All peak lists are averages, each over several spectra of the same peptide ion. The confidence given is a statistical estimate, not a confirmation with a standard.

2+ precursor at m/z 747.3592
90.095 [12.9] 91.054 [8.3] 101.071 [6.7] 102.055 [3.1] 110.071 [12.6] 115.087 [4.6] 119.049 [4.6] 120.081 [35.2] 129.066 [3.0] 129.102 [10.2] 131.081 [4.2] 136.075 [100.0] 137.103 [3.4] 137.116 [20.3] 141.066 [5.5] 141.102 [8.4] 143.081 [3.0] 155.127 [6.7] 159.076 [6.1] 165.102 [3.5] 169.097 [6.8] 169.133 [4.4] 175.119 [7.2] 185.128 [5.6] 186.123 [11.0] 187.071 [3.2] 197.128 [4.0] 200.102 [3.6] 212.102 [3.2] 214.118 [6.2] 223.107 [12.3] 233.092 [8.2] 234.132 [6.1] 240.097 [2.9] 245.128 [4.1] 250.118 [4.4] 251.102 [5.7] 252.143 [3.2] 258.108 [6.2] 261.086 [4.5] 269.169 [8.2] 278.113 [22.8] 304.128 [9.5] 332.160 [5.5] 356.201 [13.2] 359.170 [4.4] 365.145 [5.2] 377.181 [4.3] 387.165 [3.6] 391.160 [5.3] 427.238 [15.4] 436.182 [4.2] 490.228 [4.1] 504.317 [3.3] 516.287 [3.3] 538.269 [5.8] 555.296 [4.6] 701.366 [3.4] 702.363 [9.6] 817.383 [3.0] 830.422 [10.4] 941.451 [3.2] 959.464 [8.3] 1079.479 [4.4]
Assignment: ASYNVEGAFQASNK[Label:13C(6)15N(2)] (confidence 99%)
Share of listed intensity explained: 71% | Cleavages seen: 10 of 13 | Source protein: Uncharacterized lipoprotein YajG (yajG, P0ADA5) | Protein positions: 147-160 | Taxon: Escherichia coli | Order not fixed by the main ion series: A1-S2, Y3-N4, G7-A8
Fragment ions:
101.071: immonium Q
102.055: immonium E
120.081: immonium F
129.066: int(GA)
131.081: a2
136.075: immonium Y
137.116: y1-H2O
141.066: b2-H2O
155.127: y1
159.076: b2
186.123: int(NV-CO)
187.071: int(EG)
200.102: int(QA)
214.118: int(NV)
223.107: int(SY-CO)
233.092: int(SY-H2O)
240.097: int(EGA-H2O)
250.118: int(YN-CO)
251.102: int(SY)
252.143: y2-NH3
258.108: int(EGA)
269.169: y2
278.113: int(YN)
304.128: b3-H2O
356.201: y3
365.145: int(SYN)
377.181: int(YNV)
427.238: y4
436.182: b4
538.269: y5-NH3
555.296: y5
702.363: y6
830.422: y8
941.451: y9-H2O
959.464: y9

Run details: Organism: Escherichia coli. Note that fragmentation was by HCD.